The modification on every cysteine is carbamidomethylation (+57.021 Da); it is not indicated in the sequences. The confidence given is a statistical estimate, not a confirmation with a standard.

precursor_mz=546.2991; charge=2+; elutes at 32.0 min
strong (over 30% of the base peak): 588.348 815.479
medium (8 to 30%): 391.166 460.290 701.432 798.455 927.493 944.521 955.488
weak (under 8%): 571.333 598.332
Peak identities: 460.290 y4; 588.348 y5; 701.432 y6; 815.479 y7; 944.521 y8; 391.166 b3; 798.455 y7-NH3; 927.493 y8-NH3
ID: FENLQALTR [almost certain, 99%]
PTMs: none
Chemical formula: C48H78N14O15
Cleavages seen: 5 of 8
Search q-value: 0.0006
Observed mass: 1090.584 Da
Residues whose order the peaks leave open: A6-R9

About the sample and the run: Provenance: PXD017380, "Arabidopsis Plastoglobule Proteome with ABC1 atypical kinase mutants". The origin of the sample is Arabidopsis thaliana. Recorded for this sample: strain: Col-0; time: 2.5 weeks growth; medium: soil, 16 hour photoperiod. Digested with trypsin. Acquired on Q Exactive.